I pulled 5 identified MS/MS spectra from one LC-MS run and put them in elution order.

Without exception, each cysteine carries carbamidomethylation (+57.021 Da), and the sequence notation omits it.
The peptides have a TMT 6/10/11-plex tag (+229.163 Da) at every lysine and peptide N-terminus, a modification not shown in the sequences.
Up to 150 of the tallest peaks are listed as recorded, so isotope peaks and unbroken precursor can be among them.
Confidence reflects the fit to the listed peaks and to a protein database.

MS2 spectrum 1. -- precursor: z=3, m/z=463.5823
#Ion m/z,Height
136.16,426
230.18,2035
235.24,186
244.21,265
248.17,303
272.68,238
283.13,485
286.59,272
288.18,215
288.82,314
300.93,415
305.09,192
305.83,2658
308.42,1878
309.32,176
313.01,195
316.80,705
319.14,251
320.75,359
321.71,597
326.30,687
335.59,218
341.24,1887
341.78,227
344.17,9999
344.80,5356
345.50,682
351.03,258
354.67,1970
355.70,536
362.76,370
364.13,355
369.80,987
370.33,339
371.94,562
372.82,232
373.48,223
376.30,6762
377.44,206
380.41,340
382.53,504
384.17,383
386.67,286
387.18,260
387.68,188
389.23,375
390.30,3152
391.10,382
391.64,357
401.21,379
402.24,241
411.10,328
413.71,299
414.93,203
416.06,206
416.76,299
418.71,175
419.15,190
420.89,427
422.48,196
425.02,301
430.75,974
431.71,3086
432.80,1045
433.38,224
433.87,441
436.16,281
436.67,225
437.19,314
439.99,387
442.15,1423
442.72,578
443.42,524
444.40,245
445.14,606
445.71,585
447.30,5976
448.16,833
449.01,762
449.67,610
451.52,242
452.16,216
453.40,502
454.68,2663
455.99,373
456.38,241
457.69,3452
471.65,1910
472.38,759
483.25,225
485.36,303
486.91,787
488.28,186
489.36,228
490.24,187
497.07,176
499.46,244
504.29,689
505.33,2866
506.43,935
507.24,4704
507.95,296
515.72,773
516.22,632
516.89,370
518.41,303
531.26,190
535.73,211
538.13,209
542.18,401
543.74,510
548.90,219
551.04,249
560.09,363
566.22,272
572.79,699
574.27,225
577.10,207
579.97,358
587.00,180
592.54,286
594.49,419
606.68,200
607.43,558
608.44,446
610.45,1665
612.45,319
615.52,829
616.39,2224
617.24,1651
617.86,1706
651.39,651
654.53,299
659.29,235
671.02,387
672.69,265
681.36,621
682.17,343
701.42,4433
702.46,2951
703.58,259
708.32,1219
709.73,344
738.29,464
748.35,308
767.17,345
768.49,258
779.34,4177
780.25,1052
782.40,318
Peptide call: EM[Oxidation]AMAYAK
Posterior probability: 98%
Explained intensity: 33%
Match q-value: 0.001
Source protein: Acetohydroxy-acid reductoisomerase (ilvC, B1X3L2)
Measured neutral mass: 1387.725 Da
Assigned peaks: 376.30 y(1), 447.30 y(2), 610.45 y(3), 305.83 y(3)^2, 341.24 y(4)^2, 442.15 y(6)^2, 708.32 b(4), 354.67 b(4)^2, 779.34 b(5), 390.30 b(5)^2, 471.65 b(6)^2, 507.24 b(7)^2, 457.69 p-H2O^3, 377.44 y(1) 13C, 448.16 y(2) 13C, 780.25 b(5) 13C

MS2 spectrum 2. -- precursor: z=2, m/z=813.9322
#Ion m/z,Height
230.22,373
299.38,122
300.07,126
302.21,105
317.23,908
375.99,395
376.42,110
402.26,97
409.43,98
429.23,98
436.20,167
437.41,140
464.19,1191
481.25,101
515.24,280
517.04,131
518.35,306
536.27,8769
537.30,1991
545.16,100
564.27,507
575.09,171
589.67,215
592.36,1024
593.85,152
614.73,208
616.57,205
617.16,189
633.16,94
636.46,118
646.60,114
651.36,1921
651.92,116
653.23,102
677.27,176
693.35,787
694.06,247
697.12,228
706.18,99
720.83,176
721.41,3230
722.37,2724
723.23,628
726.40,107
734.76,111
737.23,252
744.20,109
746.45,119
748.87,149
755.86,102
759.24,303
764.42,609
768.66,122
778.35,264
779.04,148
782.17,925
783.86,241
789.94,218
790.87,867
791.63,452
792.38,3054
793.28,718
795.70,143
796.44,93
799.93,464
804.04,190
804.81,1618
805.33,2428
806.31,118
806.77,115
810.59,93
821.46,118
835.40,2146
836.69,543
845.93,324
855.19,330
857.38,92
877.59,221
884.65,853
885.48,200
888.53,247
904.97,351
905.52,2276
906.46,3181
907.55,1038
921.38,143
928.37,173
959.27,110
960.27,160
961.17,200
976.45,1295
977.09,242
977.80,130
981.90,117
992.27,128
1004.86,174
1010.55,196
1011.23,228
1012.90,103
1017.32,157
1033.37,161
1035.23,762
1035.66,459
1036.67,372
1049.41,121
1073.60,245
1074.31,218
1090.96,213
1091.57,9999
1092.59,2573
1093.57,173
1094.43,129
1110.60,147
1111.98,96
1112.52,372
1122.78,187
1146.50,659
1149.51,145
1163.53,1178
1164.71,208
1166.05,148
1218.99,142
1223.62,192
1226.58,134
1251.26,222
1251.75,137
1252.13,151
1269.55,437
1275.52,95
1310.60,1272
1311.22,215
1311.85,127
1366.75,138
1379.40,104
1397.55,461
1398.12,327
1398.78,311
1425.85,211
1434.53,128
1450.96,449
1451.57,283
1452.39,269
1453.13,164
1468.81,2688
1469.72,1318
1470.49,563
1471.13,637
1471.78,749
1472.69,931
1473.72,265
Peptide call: SFQEALADCK
Posterior probability: 99%
Explained intensity: 62%
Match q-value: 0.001
Source protein: Phosphoglycerate kinase (pgk, B1X4C3)
Measured neutral mass: 1625.850 Da
Assigned peaks: 536.27 y(2), 651.36 y(3), 722.37 y(4), 835.40 y(5), 906.46 y(6), 1163.53 y(8), 1310.60 y(9), 317.23 b(1), 464.19 b(2), 592.36 b(3), 721.41 b(4), 792.38 b(5), 905.52 b(6), 976.45 b(7), 1091.57 b(8), 1146.50 y(8)-NH3, 1073.60 b(8)-H2O, 564.27 a(3), 693.35 a(4), 764.42 a(5), 804.81 p-H2O^2, 537.30 y(2) 13C, 723.23 y(4) 13C, 793.28 b(5) 13C, 907.55 y(6) 13C, 1092.59 b(8) 13C, 1164.71 y(8) 13C

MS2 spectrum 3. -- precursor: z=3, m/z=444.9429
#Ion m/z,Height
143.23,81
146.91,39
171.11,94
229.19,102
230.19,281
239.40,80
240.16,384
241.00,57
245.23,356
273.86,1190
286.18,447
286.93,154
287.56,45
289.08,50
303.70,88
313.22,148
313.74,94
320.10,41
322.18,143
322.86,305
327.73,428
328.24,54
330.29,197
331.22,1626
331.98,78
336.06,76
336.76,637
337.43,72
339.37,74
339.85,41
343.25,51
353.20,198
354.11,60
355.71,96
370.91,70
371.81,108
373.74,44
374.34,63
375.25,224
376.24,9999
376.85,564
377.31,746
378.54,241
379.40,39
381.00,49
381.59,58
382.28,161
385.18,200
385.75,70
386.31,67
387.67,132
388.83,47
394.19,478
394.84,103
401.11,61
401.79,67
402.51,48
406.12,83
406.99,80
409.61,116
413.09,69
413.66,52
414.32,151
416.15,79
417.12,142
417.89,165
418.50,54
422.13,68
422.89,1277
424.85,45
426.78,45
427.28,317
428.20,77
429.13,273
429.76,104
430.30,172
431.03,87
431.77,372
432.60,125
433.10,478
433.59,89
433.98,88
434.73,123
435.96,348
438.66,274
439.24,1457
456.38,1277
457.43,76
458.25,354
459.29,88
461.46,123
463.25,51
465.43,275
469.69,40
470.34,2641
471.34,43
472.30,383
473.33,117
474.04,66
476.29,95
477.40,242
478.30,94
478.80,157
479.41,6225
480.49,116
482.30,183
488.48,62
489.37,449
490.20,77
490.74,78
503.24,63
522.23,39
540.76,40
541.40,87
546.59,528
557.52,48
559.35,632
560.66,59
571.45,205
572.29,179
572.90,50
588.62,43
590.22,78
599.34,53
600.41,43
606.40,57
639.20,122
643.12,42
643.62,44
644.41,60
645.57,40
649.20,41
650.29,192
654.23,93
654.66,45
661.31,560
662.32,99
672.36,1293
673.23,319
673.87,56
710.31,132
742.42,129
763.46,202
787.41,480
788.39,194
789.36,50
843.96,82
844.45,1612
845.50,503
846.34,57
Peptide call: VETIDGLK
Posterior probability: 99%
Explained intensity: 67%
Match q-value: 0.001
Source protein: Large ribosomal subunit protein uL3c (rpl3, B1X508)
Measured neutral mass: 1331.807 Da
Assigned peaks: 376.24 y(1), 489.37 y(2), 245.23 y(2)^2, 273.86 y(3)^2, 661.31 y(4), 331.22 y(4)^2, 458.25 b(2), 559.35 b(3), 672.36 b(4), 336.76 b(4)^2, 787.41 b(5), 394.19 b(5)^2, 844.45 b(6), 422.89 b(6)^2, 479.41 b(7)^2, 472.30 y(2)-NH3, 327.73 b(4)-H2O^2, 385.18 b(5)-H2O^2, 470.34 b(7)-H2O^2, 439.24 p-H2O^3, 459.29 b(2) 13C, 473.33 y(2)-NH3 13C, 490.20 y(2) 13C, 662.32 y(4) 13C, 673.23 b(4) 13C, 788.39 b(5) 13C, 845.50 b(6) 13C

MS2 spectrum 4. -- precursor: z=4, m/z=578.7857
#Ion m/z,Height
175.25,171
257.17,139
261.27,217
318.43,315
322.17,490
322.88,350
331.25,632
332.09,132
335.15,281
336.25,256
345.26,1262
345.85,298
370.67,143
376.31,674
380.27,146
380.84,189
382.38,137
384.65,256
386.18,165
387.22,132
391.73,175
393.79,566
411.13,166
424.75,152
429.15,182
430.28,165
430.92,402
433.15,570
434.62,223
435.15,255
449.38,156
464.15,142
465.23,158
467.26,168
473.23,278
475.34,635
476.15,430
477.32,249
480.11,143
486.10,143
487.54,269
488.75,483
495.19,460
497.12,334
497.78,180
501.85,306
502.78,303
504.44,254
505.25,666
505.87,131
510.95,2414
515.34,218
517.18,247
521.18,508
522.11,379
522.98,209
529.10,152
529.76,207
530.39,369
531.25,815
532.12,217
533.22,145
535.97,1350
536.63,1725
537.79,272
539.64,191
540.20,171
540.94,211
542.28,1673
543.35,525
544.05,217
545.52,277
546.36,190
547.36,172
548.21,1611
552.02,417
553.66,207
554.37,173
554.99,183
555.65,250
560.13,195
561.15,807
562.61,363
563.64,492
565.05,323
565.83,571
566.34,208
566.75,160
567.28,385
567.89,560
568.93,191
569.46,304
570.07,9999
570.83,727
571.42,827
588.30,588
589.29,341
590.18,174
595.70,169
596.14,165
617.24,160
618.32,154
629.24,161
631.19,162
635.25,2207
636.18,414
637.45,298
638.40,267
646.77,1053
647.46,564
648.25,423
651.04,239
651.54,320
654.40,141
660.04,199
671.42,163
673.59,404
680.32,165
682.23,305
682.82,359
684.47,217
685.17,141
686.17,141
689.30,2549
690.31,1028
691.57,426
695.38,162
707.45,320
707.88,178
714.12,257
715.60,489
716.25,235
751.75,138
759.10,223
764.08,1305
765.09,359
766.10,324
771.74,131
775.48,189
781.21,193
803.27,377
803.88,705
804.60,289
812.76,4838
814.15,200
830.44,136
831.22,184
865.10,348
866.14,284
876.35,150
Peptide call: TVTGTPYAGLEQTENWCR
Posterior probability: 99%
Explained intensity: 28%
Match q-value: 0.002
Source protein: Carboxysome shell protein (PCC_0910, A6YIN1)
Measured neutral mass: 2311.114 Da
Assigned peaks: 335.15 y(2), 521.18 y(3), 635.25 y(4), 646.77 y(10)^2, 812.76 y(13)^2, 331.25 b(1), 531.25 b(3), 588.30 b(4), 689.30 b(5), 345.26 b(5)^2, 510.95 b(8)^2, 764.08 y(12)^2 or y(5), 532.12 b(3) 13C, 636.18 y(4) 13C, 690.31 b(5) 13C

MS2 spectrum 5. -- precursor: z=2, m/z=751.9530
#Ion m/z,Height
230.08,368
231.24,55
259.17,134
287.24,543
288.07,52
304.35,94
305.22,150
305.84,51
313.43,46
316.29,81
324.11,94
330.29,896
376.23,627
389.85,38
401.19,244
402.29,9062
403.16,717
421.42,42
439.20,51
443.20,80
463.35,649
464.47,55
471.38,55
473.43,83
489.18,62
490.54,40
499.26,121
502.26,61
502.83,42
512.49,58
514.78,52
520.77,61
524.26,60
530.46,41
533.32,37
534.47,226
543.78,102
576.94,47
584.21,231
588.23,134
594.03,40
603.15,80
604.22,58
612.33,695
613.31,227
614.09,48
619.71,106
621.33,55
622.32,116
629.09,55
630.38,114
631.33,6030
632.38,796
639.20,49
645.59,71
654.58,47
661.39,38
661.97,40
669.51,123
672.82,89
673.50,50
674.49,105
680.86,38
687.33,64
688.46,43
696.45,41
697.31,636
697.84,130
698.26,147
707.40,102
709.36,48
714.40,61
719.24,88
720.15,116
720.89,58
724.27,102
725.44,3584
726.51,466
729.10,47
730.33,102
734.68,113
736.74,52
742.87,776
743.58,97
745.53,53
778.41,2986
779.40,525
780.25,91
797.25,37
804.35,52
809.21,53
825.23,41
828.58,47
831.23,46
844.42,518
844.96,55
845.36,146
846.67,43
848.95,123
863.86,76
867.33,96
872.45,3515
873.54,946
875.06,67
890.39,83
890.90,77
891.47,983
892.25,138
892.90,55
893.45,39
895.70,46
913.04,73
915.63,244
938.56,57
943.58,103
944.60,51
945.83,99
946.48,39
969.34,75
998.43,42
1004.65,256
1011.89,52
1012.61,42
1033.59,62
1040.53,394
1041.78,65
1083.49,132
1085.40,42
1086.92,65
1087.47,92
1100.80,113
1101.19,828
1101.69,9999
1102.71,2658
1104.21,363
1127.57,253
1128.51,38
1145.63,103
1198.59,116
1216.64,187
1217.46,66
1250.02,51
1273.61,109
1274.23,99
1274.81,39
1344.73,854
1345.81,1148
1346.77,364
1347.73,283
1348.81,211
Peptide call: GDPLLFPASK
Posterior probability: 99%
Explained intensity: 76%
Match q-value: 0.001
Measured neutral mass: 1501.891 Da
Assigned peaks: 376.23 y(1), 463.35 y(2), 534.47 y(3), 631.33 y(4), 778.41 y(5), 891.47 y(6), 1004.65 y(7), 1101.69 y(8), 287.24 b(1), 402.29 b(2), 612.33 b(4), 725.44 b(5), 872.45 b(6), 1040.53 b(8), 1127.57 b(9), 584.21 a(4), 697.31 a(5), 844.42 a(6), 742.87 p-H2O^2, 403.16 b(2) 13C, 464.47 y(2) 13C, 632.38 y(4) 13C, 726.51 b(5) 13C, 779.40 y(5) 13C, 1102.71 y(8) 13C, 1128.51 b(9) 13C

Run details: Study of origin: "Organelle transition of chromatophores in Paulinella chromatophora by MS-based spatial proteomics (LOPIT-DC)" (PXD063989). The sample material stems from Paulinella chromatophora. Conditions of this sample: material: cells; channels: 10 differential centrifugation fractions plus whole cell lysate. The digest was prepared with trypsin. Fragmentation was carried out by CID, with Orbitrap Fusion Lumos as the instrument. Fragment masses are of low resolution, good to about 0.5 m/z.